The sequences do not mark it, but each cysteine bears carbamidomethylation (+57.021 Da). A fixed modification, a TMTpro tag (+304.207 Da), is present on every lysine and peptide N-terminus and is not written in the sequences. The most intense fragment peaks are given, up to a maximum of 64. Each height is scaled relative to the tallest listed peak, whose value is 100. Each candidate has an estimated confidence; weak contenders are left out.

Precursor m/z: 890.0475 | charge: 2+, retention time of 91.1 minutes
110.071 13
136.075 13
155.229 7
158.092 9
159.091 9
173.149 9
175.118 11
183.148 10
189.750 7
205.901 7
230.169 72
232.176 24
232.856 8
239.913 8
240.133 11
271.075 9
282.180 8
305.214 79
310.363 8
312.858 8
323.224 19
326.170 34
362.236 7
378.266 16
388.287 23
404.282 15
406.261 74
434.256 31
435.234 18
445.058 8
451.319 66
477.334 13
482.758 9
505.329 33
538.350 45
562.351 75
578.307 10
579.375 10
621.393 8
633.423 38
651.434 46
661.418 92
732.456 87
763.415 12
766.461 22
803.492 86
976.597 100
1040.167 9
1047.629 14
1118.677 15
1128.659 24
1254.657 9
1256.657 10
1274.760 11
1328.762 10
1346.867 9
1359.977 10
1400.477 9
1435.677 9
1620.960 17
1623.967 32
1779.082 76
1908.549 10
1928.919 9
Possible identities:
* TVGVAAPLDLSK (prob. 0.99)
Modifications: only the fixed ones; Calculated mass: 1778.0799 Da; Precursor error: +0.3 ppm; Share of listed intensity explained: 67%; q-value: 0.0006; From protein: Filamin-B (Flnb, Q80X90); Location: 935-946; Organism: Mus musculus; Residues the ladder does not order: P7-L8
Assigned peaks: [(240.133, "internal AAP"), (282.180, "internal APL"), (305.214, "cleaved tag"), (326.170, "internal PLD"), (378.266, "a1"), (406.261, "b1"), (451.319, "y1"), (477.334, "a2"), (505.329, "b2"), (538.350, "y2"), (562.351, "b3"), (633.423, "y3-H2O"), (651.434, "y3"), (661.418, "b4"), (732.456, "b5"), (766.461, "y4"), (803.492, "b6"), (976.597, "y6"), (1047.629, "y7"), (1118.677, "y8"), (1128.659, "b9"), (1274.760, "y10"), (1328.762, "b11"), (1779.082, "parent")]

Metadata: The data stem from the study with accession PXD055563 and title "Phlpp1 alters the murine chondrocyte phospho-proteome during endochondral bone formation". Species sampled: Mus musculus. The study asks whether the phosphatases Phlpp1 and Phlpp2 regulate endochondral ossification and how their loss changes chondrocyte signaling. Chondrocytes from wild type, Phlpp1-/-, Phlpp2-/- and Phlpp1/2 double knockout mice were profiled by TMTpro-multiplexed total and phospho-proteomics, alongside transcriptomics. Experimental condition: material: chondrocytes; extract: total protein (unenriched); fraction: 12. Digested with trypsin. Note that the instrument was Orbitrap Fusion Lumos.